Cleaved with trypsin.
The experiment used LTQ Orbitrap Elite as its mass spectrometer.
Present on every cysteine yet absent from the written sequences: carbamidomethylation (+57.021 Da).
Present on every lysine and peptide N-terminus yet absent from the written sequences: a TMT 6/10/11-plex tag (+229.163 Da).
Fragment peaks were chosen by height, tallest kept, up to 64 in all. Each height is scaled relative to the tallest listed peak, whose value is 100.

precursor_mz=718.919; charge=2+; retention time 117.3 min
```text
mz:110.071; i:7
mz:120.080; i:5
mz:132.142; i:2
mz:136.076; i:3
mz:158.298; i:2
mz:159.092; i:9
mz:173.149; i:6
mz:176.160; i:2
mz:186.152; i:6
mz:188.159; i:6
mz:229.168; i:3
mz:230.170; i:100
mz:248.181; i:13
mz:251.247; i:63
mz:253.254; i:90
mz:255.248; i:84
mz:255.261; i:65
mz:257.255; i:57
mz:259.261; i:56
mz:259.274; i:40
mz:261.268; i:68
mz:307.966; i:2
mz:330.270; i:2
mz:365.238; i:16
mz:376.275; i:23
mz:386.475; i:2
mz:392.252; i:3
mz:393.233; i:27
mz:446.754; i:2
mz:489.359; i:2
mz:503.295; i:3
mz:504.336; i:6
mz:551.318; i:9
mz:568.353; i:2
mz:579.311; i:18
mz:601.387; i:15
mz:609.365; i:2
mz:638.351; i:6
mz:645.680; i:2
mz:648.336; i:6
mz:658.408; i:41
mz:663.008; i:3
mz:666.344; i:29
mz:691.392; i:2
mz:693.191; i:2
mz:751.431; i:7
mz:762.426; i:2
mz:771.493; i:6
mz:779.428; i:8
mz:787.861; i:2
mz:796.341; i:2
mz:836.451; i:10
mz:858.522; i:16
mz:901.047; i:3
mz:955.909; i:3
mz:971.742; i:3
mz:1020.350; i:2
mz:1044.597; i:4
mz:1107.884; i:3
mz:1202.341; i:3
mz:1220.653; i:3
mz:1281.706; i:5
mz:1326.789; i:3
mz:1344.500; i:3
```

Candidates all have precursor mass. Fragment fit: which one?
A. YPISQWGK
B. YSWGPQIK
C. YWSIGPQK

Answer: C (YWSIGPQK). Matched ions (b and y): 3 for A, 6 for B and 12 for C.

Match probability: 0.99
What each peak is:
376.275  y1
504.336  y2
601.387  y3
658.408  y4
771.493  y5
858.522  y6
1044.597  y7
393.233  b1
579.311  b2
666.344  b3
779.428  b4
836.451  b5
648.336  b3-H2O
365.238  a1
551.318  a2
638.351  a3
751.431  a4
136.076  imm Y
159.092  imm W
230.170  whole tag